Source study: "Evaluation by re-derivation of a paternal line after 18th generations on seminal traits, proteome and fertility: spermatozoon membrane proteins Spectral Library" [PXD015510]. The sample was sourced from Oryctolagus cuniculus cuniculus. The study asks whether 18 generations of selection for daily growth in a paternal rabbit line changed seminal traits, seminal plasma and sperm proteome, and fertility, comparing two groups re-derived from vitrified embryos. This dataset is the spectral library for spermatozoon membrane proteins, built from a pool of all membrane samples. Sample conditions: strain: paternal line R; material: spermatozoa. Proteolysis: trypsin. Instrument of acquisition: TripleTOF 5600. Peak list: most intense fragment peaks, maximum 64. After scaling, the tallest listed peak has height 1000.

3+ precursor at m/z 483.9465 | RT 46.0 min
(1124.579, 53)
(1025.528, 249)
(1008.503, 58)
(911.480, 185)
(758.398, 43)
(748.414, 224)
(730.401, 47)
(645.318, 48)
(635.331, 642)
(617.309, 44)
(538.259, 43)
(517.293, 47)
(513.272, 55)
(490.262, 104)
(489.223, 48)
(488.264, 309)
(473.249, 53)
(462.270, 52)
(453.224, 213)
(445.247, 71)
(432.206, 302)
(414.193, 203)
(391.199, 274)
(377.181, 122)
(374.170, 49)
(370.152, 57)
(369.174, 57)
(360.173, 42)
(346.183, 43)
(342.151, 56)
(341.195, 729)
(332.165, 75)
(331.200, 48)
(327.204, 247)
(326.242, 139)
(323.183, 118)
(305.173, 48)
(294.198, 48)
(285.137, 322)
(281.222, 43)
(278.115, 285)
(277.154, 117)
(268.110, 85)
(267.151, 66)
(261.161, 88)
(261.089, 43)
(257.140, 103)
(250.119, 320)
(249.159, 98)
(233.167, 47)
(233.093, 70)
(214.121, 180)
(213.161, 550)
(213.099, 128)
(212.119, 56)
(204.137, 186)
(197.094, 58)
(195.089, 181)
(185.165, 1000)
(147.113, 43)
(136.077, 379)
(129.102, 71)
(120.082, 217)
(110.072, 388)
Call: LVLVNYIFFHGK
Reliability: 0.99
Modifications: none
Matched intensity: 80%
Backbone bonds with an ion: 10 of 11
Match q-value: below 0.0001
Protein: Serpin domain-containing protein (U3KMJ3)
Protein's organism: Oryctolagus cuniculus
Residues whose order the peaks leave open: L1-V2
Peaks accounted for: 147.113 y1, 204.137 y2, 341.195 y3, 488.264 y4, 635.331 y5, 748.414 y6, 911.480 y7, 1025.528 y8, 513.272 y8++, 1124.579 y9, 213.161 b2, 326.242 b3, 129.102 y1-H2O, 323.183 y3-H2O, 1008.503 y8-NH3, 185.165 a2, 195.089 int(HG), 214.121 int(VN), 233.167 int(IF-CO), 249.159 int(YI-CO), 250.119 int(NY-CO), 257.140 int(FH-CO), 261.161 int(IF), 277.154 int(YI), 278.115 int(NY), 285.137 int(FH), 327.204 int(LVN), 377.181 int(VNY), 391.199 int(NYI), 432.206 int(FFH), 110.072 Imm-H, 120.082 Imm-F, 136.077 Imm-Y